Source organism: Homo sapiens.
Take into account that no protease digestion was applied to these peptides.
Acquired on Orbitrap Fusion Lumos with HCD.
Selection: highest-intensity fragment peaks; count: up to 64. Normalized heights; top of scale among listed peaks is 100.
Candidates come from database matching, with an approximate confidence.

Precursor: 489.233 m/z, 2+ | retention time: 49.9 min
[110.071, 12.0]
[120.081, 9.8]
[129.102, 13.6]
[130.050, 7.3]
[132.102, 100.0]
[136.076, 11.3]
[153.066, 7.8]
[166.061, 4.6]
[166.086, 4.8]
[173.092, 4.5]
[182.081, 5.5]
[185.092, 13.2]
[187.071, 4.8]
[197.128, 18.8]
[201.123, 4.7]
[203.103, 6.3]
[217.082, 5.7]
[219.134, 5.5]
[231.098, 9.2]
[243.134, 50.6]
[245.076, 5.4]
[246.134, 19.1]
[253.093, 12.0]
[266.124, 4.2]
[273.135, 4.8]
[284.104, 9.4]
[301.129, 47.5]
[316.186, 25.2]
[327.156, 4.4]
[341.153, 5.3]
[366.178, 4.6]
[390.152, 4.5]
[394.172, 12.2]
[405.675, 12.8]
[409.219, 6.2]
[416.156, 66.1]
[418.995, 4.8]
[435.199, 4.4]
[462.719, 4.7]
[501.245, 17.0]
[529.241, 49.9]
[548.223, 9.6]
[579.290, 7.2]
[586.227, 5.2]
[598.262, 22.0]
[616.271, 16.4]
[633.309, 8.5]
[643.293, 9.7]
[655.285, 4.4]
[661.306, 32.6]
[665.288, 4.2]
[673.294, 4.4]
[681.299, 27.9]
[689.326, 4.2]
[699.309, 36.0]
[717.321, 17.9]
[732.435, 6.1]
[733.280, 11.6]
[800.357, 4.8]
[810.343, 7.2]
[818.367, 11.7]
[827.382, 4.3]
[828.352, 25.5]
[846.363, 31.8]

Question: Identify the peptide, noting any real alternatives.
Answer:
- YHDISTEL, 99%

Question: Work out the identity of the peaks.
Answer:
y1 +L: 132.102
b2 +YH: 301.129
b3 +D: 416.156
b4 +I: 529.241
b5 +S: 616.271
b6 +T: 717.321
b7 +E: 846.363
y2-H2O: 243.134
b5-H2O: 598.262
b6-H2O: 699.309
b7-H2O: 828.352
a2: 273.135
a4: 501.245
a6: 689.326
a7: 818.367
IS internal: 201.123
TE-CO internal: 203.103
TE internal: 231.098
HD internal: 253.093
HDI internal: 366.178
imm(H): 110.071
imm(Y): 136.076

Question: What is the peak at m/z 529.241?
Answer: m/z: 529.241 | Ion: b4 | Description: the first 4 residues (YHDI), charge 1+

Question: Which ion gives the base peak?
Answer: The ion y1 accounts for m/z 132.102: the last residue (L), charge 1+.

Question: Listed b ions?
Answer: b2, b3, b4, b5, b6 and b7.